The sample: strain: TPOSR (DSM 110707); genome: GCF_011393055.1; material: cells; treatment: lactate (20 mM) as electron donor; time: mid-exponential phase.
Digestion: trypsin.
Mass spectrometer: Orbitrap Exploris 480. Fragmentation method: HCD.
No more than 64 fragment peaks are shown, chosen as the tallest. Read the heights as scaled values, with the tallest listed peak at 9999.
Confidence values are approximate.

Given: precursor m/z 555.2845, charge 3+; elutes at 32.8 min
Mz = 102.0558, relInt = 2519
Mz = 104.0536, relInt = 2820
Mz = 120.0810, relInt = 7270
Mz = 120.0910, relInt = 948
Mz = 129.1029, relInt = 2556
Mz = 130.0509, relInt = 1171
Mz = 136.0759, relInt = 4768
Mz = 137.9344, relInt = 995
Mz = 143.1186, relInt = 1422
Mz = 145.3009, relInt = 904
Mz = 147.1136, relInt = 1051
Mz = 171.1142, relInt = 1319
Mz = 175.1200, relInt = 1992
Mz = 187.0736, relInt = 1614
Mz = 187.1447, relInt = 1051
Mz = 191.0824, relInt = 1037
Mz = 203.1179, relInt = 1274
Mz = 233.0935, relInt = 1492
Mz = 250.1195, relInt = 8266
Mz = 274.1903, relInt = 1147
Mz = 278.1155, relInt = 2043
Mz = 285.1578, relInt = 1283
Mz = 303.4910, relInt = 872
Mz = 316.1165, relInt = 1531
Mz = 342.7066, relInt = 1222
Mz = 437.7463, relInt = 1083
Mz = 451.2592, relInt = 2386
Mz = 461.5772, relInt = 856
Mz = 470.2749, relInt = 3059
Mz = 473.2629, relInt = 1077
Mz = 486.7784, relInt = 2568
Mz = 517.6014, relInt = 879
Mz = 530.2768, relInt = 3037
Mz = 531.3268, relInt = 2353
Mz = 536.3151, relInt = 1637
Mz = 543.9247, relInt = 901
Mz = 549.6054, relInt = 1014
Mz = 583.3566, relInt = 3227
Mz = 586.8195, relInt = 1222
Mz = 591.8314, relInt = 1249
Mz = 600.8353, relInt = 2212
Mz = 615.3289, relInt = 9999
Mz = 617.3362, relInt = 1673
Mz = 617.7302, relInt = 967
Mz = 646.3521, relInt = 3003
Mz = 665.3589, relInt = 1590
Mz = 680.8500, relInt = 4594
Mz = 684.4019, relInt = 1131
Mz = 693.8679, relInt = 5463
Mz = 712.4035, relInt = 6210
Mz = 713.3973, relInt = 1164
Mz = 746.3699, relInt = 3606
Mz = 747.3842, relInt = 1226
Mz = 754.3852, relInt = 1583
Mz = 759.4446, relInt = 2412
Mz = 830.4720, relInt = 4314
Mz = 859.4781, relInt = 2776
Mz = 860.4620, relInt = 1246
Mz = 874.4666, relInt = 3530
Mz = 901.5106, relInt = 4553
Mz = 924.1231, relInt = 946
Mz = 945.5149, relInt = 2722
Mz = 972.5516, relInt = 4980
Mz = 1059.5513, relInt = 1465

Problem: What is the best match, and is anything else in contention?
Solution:
1. NYGEEVAAAIDKEVR [99%]

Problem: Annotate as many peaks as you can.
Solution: {"a(2)": 250.12, "y(13)++": 693.87, "y(9)": 972.55, "imm. Y": 136.08, "y(8)": 901.51, "y(7)": 830.47, "y(5)": 646.35, "y(9)++": 486.78, "imm. E": 102.06, "y(6)": 759.44, "y(8)++": 451.26, "y(4)": 531.33, "y(11)++": 600.84, "b(2)": 278.12, "y(1)": 175.12, "y(10)++": 536.32, "y(12)++": 665.36, "int GEE": 316.12, "y(11)-H2O++": 591.83, "y(2)": 274.19, "p-NH3+++": 549.61}

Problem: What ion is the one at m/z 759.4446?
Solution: m/z 759.4446 is labelled y(6), which refers to the last 6 residues (IDKEVR), charge 1+.

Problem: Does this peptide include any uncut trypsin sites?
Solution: Missed cleavage count: 1; located after K12.

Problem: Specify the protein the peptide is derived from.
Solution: ATP-dependent zinc metalloprotease FtsH (hflB, A0A6N7IT47, Desulfofundulus thermobenzoicus), residues 540 to 554 (other genes whose proteins hold it: 1).

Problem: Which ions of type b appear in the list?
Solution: b2.